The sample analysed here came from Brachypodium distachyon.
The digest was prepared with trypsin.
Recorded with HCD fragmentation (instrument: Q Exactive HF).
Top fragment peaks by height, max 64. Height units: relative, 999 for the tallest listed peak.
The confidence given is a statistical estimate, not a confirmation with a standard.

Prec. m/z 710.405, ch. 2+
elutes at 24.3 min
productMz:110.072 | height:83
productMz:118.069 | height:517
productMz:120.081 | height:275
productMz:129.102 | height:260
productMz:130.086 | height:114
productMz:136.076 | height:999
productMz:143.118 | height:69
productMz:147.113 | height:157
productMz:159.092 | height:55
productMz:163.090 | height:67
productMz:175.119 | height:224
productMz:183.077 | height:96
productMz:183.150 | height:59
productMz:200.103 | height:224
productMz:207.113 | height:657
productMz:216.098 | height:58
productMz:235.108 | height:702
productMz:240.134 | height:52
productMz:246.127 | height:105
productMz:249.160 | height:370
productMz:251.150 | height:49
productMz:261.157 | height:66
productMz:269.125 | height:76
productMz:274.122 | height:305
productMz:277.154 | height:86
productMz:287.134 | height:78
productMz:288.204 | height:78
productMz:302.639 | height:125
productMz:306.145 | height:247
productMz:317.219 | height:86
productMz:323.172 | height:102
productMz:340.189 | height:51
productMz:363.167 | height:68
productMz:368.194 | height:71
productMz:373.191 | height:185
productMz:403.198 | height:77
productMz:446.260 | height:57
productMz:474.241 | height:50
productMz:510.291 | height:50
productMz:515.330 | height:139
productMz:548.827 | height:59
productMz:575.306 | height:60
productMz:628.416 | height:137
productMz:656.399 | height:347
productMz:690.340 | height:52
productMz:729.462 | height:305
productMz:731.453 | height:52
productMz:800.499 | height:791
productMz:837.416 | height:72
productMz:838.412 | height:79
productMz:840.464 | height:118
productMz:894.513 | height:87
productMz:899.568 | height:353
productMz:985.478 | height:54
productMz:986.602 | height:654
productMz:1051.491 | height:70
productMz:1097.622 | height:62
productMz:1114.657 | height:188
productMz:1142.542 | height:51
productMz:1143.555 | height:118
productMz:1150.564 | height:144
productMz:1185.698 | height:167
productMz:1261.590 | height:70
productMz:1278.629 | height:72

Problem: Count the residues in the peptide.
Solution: 13 residues long.

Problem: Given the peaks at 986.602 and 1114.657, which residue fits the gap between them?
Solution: Delta = 128.055; match: glutamine (Q) (residue mass 128.059).

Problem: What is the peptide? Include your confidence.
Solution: AYAQSVATLNLLR - confident, 99%

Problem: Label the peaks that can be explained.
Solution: 136.076 [imm. Y]; 175.119 [y1]; 200.103 [int. AQ]; 207.113 [a2]; 216.098 [int. QS]; 235.108 [b2]; 269.125 [int. AQS-H2O]; 287.134 [int. AQS]; 288.204 [y2]; 306.145 [b3]; 363.167 [int. YAQ]; 515.330 [y4]; 548.827 [y10-H2O++]; 628.416 [y5]; 729.462 [y6]; 800.499 [y7]; 899.568 [y8]; 986.602 [y9]; 1097.622 [y10-NH3]; 1114.657 [y10]; 1185.698 [y11]

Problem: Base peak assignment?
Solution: m/z 136.076 = imm. Y; the immonium ion of tyrosine.